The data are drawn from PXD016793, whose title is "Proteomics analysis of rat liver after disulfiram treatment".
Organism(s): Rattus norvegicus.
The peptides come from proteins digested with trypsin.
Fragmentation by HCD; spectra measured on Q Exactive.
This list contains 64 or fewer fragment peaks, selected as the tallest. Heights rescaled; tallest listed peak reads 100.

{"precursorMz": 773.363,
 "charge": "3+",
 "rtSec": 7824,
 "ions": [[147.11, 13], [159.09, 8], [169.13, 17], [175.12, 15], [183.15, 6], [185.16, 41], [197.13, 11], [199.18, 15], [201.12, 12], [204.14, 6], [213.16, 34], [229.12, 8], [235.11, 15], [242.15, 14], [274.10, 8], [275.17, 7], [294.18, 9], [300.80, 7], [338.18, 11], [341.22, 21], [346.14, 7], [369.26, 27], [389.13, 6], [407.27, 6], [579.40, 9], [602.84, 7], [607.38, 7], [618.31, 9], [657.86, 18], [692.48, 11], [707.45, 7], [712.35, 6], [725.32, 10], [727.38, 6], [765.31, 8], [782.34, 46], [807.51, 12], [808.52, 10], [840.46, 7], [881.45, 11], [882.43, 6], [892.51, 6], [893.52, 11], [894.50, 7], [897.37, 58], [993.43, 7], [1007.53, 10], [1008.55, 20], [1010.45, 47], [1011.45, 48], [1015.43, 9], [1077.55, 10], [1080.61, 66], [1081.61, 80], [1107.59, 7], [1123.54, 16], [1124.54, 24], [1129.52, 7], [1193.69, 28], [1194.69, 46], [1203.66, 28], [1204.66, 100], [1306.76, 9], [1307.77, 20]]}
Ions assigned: no assignments
Top hit: unassigned
Neutral mass: 2317.067 Da